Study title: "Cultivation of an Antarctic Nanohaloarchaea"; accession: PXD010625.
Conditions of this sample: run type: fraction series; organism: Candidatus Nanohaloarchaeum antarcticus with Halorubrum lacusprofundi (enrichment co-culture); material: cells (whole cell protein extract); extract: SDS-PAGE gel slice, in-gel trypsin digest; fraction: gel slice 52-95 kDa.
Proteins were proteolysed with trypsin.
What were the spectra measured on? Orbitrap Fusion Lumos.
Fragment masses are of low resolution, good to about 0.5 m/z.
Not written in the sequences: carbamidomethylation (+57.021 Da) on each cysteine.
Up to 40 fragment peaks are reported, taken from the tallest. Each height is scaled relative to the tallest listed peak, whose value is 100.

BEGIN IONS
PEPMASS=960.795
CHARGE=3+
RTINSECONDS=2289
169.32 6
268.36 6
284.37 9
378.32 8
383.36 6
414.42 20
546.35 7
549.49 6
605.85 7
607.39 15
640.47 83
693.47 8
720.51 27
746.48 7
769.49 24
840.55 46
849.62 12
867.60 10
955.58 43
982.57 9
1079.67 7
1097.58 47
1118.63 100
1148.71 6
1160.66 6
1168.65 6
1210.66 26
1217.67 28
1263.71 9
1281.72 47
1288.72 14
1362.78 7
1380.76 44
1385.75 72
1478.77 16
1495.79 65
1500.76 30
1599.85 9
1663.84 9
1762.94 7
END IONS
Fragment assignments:
  414.42 y4+
  640.47 y6+ +PE
  769.49 y7+ +E
  840.55 y8+ +A
  955.58 y9+ +D
  1118.63 y10+ +Y
  1217.67 y11+ +V
  1288.72 y12+ +A
  1385.75 y13+ +P
  693.47 y13++
  1500.76 y14+ +D
  1599.85 y15+ +V
  607.39 b6+
  720.51 b7+ +I
  867.60 b8+ +F
  982.57 b9+ +D
  1097.58 b10+ +D
  549.49 b10++
  1210.66 b11+ +L
  605.85 b11++
  1281.72 b12+ +A
  1380.76 b13+ +V
  1495.79 b14+ +D
  1663.84 b16+ +PA
  1762.94 b17+ +V
  849.62 b8-H2O+
  1079.67 b10-H2O+
  1263.71 b12-H2O+
  1362.78 b13-H2O+
  1160.66 b22-H2O++
  383.36 a4+
Potential peptides:
1) DHTGPVIFDDLAVDPAVYDAEPEPAAR (99%)
Mods: none | Formula: C128H190N32O44 | Cleavages seen: 17 of 26 | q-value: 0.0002 | Measured neutral mass: 2879.363 Da | Stretches of unproven order: D1-V6, P22-E23, P24-R27